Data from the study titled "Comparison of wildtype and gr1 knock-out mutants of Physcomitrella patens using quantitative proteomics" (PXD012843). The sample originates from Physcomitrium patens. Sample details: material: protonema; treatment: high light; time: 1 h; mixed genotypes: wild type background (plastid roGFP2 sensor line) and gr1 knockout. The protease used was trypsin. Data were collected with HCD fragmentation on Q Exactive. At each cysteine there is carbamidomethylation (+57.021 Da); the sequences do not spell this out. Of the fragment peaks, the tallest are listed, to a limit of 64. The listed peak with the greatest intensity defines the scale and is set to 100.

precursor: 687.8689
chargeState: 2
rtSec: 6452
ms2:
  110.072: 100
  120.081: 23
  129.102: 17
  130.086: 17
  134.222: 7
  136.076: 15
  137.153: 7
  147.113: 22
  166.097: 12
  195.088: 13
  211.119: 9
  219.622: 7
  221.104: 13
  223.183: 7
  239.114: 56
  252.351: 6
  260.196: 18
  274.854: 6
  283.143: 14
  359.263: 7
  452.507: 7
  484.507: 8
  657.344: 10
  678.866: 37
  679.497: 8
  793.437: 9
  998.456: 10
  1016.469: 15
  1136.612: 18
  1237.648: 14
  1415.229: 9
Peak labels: y1 +K at 147.113; y2 +L at 260.196; y3 +V at 359.263; y7 at 793.437; y10 +TIE at 1136.612; y11 +T at 1237.648; b2 +HT at 239.114; b9 at 1016.469; y1-H2O at 129.102; y1-NH3 at 130.086; b2-H2O at 221.104; b9-H2O at 998.456; a2 at 211.119; prec-H2O 2+ at 678.866; imm(H) at 110.072; imm(F) at 120.081
Assignment: HTTIEFTGEVLK, 0.99
Modifications: none; Elemental formula: C62H99N15O20; Theoretical neutral mass: 1373.7191 Da; Mass error: +3.0 ppm; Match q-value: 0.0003